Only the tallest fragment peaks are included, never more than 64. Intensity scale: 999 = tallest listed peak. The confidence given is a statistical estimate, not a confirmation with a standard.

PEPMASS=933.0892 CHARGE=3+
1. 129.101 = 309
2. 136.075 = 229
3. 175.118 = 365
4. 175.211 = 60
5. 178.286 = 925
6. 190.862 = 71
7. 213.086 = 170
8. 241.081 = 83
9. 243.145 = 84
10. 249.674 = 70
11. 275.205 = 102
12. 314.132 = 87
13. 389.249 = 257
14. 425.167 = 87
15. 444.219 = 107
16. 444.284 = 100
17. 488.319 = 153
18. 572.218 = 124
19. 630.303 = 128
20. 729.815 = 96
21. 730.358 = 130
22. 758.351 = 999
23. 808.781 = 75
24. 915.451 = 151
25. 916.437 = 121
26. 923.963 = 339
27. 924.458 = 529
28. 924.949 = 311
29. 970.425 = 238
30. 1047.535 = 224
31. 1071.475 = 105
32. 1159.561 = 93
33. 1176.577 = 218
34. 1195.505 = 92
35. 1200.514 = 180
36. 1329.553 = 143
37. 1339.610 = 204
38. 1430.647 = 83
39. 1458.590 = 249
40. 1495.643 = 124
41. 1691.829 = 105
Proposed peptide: ASERWQPDTEEEYEDSSGNVVNKK (confidence 0.99)
Modifications: none
Elemental formula: C117H177N33O47
Calculated mass: 2796.2475 Da
Explained intensity: 53%
Bonds covered: 13 of 23
Protein match: Splicing factor 3A subunit 3 (Sf3a3, Q9D554)
Species: Mus musculus
Precursor neutral mass: 2796.246 Da
Explained peaks: y(2) +KK at 275.21, y(3) +N at 389.25, y(4) +V at 488.32, y(10) at 1047.54, y(11) +E at 1176.58, b(4) at 444.22, b(5) +W at 630.30, b(6) +Q at 758.35, b(8) +PD at 970.43, b(9) +T at 1071.48, b(10) +E at 1200.51, b(11) +E at 1329.55, b(12) +E at 1458.59, b(12)++ at 729.82, y(1)-H2O at 129.10, y(11)-NH3 at 1159.56, a(6) at 730.36, int(PD) at 213.09, int(NK) at 243.15, int(PDT) at 314.13, int(PDTEE) at 572.22, immonium Y at 136.08

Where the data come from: Taxon: Mus musculus. Adult mouse testis lysate in nondenaturing buffer; IP with anti-SMG6, anti-SMG7 or rabbit IgG on Dynabeads Protein G; washed; nanoLC (C18, 30 min gradient) Orbitrap MS with HCD data-dependent acquisition. Experimental condition: material: chromatoid body from testis; genotype: control (Smg6 floxed, Ngn3-Cre negative); extract: DDX4 immunoprecipitation (chromatoid body isolation). Digested with trypsin. Fragment spectra were generated by HCD and measured on LTQ Orbitrap Elite.